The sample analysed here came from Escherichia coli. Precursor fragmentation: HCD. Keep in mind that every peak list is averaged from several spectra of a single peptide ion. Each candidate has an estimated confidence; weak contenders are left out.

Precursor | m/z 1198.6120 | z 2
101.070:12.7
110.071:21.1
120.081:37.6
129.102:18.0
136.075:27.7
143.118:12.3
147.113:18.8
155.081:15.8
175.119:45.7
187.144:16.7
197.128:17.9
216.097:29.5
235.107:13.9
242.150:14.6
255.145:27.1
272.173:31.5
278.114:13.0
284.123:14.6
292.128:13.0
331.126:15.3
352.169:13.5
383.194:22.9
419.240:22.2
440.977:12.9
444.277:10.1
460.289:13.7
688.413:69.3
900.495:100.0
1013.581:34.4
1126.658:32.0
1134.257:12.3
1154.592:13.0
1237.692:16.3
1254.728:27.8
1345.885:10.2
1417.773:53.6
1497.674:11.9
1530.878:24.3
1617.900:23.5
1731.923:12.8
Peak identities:
y1+ +R 175.119
y2+ +P 272.173
y3+ +F 419.240
y6+ +AVV 688.413
y8+ +PD 900.495
y9+ +L 1013.581
y10+ +L 1126.658
y11+ +Q 1254.728
y12+ +Y 1417.773
y13+ +I 1530.878
y14+ +S 1617.900
y15+ +N 1731.923
y2-NH3+ 255.145
y11-NH3+ 1237.692
b2-H2O+ 197.128
a2+ 187.144
int(QL) 242.150
int(PDA) 284.123
int(YQ) 292.128
int(TDN) 331.126
int(PDAV) 383.194
immonium Q 101.070
immonium F 120.081
immonium Y 136.075
Sequence: LTM(+15.99)STDNSIYQLLPDAVVFPR
Est. probability: 99%
Mods: oxidation on M3